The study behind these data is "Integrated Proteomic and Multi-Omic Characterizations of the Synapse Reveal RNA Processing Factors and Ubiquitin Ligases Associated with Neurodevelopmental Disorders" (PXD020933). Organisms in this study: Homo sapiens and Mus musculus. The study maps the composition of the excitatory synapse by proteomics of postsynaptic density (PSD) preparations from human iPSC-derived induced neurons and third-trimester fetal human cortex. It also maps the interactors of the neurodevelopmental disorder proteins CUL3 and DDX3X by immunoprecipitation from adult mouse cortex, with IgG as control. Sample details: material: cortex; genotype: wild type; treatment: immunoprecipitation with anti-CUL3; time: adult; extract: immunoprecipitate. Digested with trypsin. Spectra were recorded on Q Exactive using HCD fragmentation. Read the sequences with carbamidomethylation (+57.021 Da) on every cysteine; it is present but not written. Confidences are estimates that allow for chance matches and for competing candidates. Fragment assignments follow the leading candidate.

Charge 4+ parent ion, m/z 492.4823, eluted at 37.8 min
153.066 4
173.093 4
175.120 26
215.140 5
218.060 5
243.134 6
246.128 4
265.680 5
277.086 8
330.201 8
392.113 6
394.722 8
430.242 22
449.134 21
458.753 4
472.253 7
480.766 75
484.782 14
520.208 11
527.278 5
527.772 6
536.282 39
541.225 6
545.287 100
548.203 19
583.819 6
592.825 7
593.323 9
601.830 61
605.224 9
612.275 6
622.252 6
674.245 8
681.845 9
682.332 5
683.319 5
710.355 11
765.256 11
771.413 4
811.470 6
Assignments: 175.120 is y1 | 265.680 is y4++ | 330.201 is y5++ | 394.722 is y6++ | 430.242 is y7++ | 480.766 is y8++ | 545.287 is y9++ | 601.830 is y10++ | 681.845 is y11++ | 710.355 is y12++ | 277.086 is b2 | 392.113 is b3 | 449.134 is b4 | 548.203 is b5 | 605.224 is b6 | 765.256 is b7 | 771.413 is y6-NH3 | 472.253 is y8-NH3++ | 536.282 is y9-H2O++ | 592.825 is y10-H2O++ | 541.225 is b6-CH4SO | 520.208 is a5 | 173.093 is int(TA) | 215.140 is int(LE-CO) | 218.060 is int(GC) | 243.134 is int(LE) | 593.323 is y10-H2O++ isotope
Possible identities:
* M(+15.99)EDGVGCLETAEEAKRR (99%)
Monoisotopic mass: 1965.8884 Da
Precursor error: +5.9 ppm
Taxon: Mus musculus
Observed mass: 1965.900 Da